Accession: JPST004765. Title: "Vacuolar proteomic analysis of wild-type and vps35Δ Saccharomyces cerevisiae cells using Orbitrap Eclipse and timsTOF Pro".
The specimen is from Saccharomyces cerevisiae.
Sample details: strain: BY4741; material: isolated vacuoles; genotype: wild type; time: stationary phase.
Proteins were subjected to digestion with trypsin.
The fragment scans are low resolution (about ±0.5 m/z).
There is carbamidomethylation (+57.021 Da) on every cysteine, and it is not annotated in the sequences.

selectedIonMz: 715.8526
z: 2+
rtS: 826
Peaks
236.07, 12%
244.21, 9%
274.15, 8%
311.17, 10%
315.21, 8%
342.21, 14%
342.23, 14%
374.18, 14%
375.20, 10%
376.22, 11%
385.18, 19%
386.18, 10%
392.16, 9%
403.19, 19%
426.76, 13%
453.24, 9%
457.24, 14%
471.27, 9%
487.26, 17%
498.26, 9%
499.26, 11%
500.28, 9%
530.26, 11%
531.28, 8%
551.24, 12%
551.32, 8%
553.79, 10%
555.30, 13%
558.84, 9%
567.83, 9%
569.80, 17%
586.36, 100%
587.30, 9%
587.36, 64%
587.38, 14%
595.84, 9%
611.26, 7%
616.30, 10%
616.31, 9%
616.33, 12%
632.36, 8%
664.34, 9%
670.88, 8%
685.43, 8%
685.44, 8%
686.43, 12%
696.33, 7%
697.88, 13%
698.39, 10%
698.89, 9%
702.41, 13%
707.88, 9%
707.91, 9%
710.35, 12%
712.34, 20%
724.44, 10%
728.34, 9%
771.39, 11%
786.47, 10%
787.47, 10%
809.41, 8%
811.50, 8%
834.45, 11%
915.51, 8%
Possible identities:
1. ESGELETVPLDNK, secure, 99%
Mods: none
Chemical formula: C60H99N15O25
Calculated monoisotopic mass: 1429.6937 Da
Error: -2.1 ppm
Explained intensity: 27%
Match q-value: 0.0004
Protein: Peptidyl-prolyl cis-trans isomerase D (CPR5, P35176)
Location: 192-204
Measured neutral mass: 1429.691 Da
Specificity: one end was not made by the enzyme
Order taken from the database: E1-G3, P9-L10, D11-K13
Peak labels:
244.21,y_2-NH3
274.15,b_3
376.22,y_3
385.18,b_4-H2O
403.19,b_4
471.27,y_4-H2O
498.26,b_5-H2O
586.36,y_5
587.30,y_5 13C
685.44,y_6
728.34,b_7-H2O
786.47,y_7
915.51,y_8